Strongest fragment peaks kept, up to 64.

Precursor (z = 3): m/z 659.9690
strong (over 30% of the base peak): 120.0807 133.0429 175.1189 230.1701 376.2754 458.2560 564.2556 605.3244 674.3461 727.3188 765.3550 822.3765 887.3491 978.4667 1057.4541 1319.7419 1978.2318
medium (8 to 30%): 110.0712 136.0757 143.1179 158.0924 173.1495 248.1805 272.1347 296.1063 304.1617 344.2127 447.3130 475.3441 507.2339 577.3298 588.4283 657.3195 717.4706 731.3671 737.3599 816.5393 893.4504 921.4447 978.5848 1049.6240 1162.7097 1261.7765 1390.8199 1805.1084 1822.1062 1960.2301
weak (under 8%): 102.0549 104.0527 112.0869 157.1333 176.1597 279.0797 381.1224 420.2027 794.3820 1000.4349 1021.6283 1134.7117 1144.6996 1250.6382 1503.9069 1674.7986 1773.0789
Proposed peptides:
#1 [TMT6plex]-NNFC[Carbamidomethyl]GVGIC[Carbamidomethyl]YGSMNR: secure
PTMs: a TMT 6/10/11-plex tag on the N-terminus, carbamidomethylation on C4 and carbamidomethylation on C9
Molecular formula: C79[13C]4H129N24[15N]O25S3
Theoretical neutral mass: 1976.8858 Da
Mass error: -0.3 ppm
Share of listed intensity explained: 58%
From protein: E3 ubiquitin/ISG15 ligase TRIM25 (TRIM25, Q14258)
Protein positions: 521-535
Organism: Homo sapiens
Order not fixed by the main ion series: M13-N14
Labelled peaks: 175.1189 is y1 | 420.2027 is y3 | 507.2339 is y4 | 564.2556 is y5 | 727.3188 is y6 | 887.3491 is y7 | 1000.4349 is y8 | 1057.4541 is y9 | 344.2127 is b1 | 458.2560 is b2 | 605.3244 is b3 | 765.3550 is b4 | 822.3765 is b5 | 921.4447 is b6 | 978.4667 is b7 | 158.0924 is y1-NH3 | 272.1347 is y2-NH3 | 577.3298 is a3 | 737.3599 is a4 | 794.3820 is a5 | 893.4504 is a6 | 381.1224 is internal C[Carbamidomethyl]YG | 104.0527 is immonium M | 112.0869 is immonium R-NH3 | 120.0807 is immonium F | 133.0429 is immonium C(cam) | 136.0757 is immonium Y | 230.1701 is whole tag

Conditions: Species: Homo sapiens. Digestion enzyme: trypsin. Instrument used: Q Exactive HF-X. The peak lists were processed by MaxQuant, which moves fragments of known charge to their 1+ m/z.